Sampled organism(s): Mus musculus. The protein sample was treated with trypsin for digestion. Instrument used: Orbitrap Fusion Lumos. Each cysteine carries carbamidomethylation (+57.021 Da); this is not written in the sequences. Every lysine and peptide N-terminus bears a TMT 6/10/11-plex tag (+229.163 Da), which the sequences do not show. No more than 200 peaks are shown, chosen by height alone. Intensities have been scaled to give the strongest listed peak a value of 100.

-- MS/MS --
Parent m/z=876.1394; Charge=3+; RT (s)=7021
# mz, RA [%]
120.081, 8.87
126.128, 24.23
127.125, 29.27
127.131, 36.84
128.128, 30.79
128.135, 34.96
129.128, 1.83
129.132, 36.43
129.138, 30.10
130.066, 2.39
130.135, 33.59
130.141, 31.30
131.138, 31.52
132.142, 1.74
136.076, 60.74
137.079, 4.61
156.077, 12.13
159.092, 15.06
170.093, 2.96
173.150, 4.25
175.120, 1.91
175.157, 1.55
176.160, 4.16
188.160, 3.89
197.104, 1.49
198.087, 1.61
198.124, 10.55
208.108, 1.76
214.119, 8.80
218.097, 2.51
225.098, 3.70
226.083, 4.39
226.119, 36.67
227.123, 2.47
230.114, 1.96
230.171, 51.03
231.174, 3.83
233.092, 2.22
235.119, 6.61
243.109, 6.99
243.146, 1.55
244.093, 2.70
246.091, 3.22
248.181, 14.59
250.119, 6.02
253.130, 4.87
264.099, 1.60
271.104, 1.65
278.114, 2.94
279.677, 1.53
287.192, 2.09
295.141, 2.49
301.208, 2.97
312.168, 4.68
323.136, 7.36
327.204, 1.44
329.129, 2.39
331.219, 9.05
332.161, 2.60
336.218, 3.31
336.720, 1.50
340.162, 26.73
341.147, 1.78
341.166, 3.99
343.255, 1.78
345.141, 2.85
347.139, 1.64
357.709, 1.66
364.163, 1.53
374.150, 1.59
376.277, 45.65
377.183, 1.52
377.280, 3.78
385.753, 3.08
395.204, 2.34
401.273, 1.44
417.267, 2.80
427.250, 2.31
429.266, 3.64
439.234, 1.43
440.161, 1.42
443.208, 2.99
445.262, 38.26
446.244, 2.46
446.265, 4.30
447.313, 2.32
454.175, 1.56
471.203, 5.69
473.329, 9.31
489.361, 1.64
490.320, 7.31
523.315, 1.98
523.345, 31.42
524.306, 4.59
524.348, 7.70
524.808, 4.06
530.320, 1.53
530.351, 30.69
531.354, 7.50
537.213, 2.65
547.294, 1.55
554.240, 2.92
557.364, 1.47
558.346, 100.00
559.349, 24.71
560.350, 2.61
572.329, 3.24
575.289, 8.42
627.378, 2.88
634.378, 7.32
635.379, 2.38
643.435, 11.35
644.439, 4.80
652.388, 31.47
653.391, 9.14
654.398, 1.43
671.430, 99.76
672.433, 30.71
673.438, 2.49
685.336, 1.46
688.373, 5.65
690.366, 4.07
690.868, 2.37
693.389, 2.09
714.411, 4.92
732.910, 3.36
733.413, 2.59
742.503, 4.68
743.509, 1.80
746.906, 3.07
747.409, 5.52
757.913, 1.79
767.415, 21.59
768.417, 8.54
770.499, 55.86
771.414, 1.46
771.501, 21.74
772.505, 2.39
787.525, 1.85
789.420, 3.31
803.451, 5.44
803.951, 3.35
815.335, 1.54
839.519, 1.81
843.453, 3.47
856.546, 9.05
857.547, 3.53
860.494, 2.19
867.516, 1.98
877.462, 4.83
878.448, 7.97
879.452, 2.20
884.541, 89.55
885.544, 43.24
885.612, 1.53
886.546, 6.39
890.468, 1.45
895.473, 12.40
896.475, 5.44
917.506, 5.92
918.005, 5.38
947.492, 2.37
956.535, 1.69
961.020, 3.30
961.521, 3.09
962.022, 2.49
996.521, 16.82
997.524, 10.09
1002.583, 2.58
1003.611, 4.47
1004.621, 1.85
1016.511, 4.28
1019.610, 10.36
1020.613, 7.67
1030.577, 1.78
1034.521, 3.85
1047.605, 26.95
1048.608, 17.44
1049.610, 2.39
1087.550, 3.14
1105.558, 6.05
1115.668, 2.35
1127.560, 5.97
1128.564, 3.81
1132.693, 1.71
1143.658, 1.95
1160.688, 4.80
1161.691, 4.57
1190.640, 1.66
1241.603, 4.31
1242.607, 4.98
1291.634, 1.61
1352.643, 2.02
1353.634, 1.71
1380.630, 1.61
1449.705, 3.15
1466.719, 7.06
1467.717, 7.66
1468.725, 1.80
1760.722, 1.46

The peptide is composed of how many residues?
The peptide is 18 residues long.

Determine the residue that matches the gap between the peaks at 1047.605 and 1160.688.
gap=113.083; residue=leucine or isoleucine (L/I); residue mass=113.084

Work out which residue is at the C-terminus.
It is lysine (K).

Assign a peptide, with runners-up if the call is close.
TNLIVNYLPQNMTQDEFK, secure, 99%

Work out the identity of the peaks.
120.08 = imm(F), 126.13 = reporter ion, 127.13 = reporter ion, 127.13 = reporter ion, 128.13 = reporter ion, 128.14 = reporter ion, 129.13 = reporter ion, 129.13 = reporter ion, 129.14 = reporter ion, 130.14 = reporter ion, 130.14 = reporter ion, 131.14 = reporter ion, 132.14 = reporter ion isotope, 136.08 = imm(Y), 137.08 = imm(Y) isotope, 198.12 = internal-PQ-CO, 214.12 = internal-VN, 218.10 = internal-NM-CO, 226.12 = internal-PQ, 227.12 = internal-PQ isotope, 230.11 = internal-TQ, 230.17 = cleaved tag, 231.17 = cleaved tag isotope, 243.11 = internal-QN, 244.09 = internal-QD, 246.09 = internal-NM, 250.12 = internal-NY-CO, 278.11 = internal-NY, 327.20 = internal-IVN, 329.13 = internal-NMT-H2O, 331.22 = b1, 340.16 = internal-PQN, 341.17 = internal-PQN isotope, 345.14 = internal-TQD, 347.14 = internal-NMT, 374.15 = internal-QNM, 376.28 = y1, 377.18 = internal-VNY, 377.28 = y1 isotope, 417.27 = a2, 427.25 = b2-H2O, 439.23 = y5-H2O^2+, 445.26 = b2, 446.27 = b2 isotope, 471.20 = internal-PQNM, 523.35 = y2, 524.35 = y2 isotope, 530.35 = a3, 531.35 = a3 isotope, 558.35 = b3, 559.35 = b3 isotope, 560.35 = b3 2nd isotope, 634.38 = y3-H2O, 635.38 = y3-H2O isotope, 643.44 = a4, 644.44 = a4 isotope, 652.39 = y3, 653.39 = y3 isotope, 654.40 = y3 2nd isotope, 671.43 = b4, 672.43 = b4 isotope, 673.44 = b4 2nd isotope, 685.34 = y9^2+, 742.50 = a5, 743.51 = a5 isotope, 767.42 = y4, 768.42 = y4 isotope, 770.50 = b5, 771.50 = b5 isotope, 772.51 = b5 2nd isotope, 856.55 = a6, 857.55 = a6 isotope, 867.52 = b6-NH3, 878.45 = y5-NH3, 879.45 = y5-NH3 isotope, 884.54 = b6, 885.54 = b6 isotope, 886.55 = b6 2nd isotope, 895.47 = y5, 896.48 = y5 isotope, 996.52 = y6, 997.52 = y6 isotope, 1019.61 = a7, 1020.61 = a7 isotope, 1030.58 = b7-NH3, 1047.61 = b7, 1048.61 = b7 isotope, 1049.61 = b7 2nd isotope, 1127.56 = y7, 1128.56 = y7 isotope, 1132.69 = a8, 1143.66 = b8-NH3, 1160.69 = b8, 1161.69 = b8 isotope, 1241.60 = y8, 1242.61 = y8 isotope, 1352.64 = y9-NH3, 1466.72 = y10, 1467.72 = y10 isotope, 1468.73 = y10 2nd isotope
Probably mixed in: SEEITTGSAWFSFLESHNK, charge 3, m/z 876.79; its peaks: 446.24 = b2, 490.32 = y2, 575.29 = b3, 627.38 = y3, 688.37 = b4, 714.41 = y4, 789.42 = b5, 843.45 = y5, 890.47 = b6, 947.49 = b7, 956.54 = y6, 1034.52 = b8, 1105.56 = b9, 1190.64 = y8, 1291.63 = b10